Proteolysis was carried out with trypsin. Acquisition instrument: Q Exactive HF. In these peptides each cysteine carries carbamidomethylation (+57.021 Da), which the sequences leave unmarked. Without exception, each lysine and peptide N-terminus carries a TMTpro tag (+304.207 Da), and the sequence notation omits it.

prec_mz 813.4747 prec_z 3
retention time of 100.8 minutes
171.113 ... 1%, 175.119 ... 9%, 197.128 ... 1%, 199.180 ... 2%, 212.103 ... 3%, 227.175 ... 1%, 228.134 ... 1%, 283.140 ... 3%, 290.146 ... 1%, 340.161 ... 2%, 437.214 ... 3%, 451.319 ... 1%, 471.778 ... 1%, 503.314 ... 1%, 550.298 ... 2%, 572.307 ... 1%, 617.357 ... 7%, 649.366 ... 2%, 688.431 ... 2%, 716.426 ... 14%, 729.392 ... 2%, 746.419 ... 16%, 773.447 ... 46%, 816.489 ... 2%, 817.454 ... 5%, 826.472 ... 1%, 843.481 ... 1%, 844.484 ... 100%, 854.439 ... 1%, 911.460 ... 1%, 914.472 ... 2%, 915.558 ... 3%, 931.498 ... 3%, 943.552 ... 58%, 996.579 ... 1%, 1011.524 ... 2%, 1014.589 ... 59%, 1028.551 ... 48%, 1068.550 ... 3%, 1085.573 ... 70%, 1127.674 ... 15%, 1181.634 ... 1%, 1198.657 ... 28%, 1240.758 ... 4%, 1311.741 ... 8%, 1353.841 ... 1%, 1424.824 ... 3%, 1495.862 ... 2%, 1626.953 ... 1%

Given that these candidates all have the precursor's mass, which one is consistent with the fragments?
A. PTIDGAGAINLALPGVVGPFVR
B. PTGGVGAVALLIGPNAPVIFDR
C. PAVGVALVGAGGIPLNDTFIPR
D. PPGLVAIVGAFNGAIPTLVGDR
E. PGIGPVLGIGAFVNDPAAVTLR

PTGGVGAVALLIGPNAPVIFDR (B).

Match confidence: confident, 99%
Annotated peaks: 175.119 y1; 290.146 y2; 437.214 y3; 550.298 y4; 649.366 y5; 746.419 y6; 817.454 y7; 931.498 y8; 1028.551 y9; 1085.573 y10; 1198.657 y11; 1311.741 y12; 1424.824 y13; 1495.862 y14; 503.314 b2; 617.357 b4; 716.426 b5; 773.447 b6; 844.484 b7; 943.552 b8; 1014.589 b9; 1127.674 b10; 1240.758 b11; 1353.841 b12; 729.392 y6-NH3; 914.472 y8-NH3; 1011.524 y9-NH3; 1068.550 y10-NH3; 1181.634 y11-NH3; 826.472 b7-H2O; 996.579 b9-H2O; 688.431 a5; 816.489 a7; 915.558 a8; 171.113 internal-AV; 197.128 internal-PV; 199.180 internal-LL-CO; 212.103 internal-PN; 227.175 internal-LL; 228.134 internal-VGA; 283.140 internal-PNA; 340.161 internal-GPNA; 572.307 internal-PVIFD